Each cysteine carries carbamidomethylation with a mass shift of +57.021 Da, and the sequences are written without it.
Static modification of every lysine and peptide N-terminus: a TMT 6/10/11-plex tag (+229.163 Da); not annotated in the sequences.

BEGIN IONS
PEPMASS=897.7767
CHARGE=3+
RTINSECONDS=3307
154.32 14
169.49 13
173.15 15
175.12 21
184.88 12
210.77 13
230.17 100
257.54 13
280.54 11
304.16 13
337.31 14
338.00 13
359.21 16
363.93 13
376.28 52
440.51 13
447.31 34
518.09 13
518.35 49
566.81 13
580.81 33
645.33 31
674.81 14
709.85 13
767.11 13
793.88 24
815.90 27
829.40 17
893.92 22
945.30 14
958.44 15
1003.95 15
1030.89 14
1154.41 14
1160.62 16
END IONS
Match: EKEEGEEEE[-18.0106]GAEEEEAAK
Confidence in the match: moderate
Alternatives: EKEEGEEE[-18.0106]EGAEEEEAAK, very low
The site of the modification is ambiguous.
Taxon: Mus musculus
Neutral mass: 2690.308 Da
Interpreted peaks (best match):
230.17 → tag ion
359.21 → b1
376.28 → y1
447.31 → y2
518.35 → y3
580.81 → b6(2+)
645.33 → b7(2+)
709.85 → b8(2+)
793.88 → b10(2+)
829.40 → b11(2+)
893.92 → b12(2+)
958.44 → b13(2+)
1160.62 → b6

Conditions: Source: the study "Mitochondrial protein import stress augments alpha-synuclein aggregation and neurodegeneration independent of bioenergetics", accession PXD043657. The origin of the sample is Mus musculus. The sample: material: spinal cord, Triton X-100 insoluble fraction; extract: 0.5% Triton X-100 insoluble fraction. Digestion enzyme: trypsin. MS used: Orbitrap Fusion Lumos.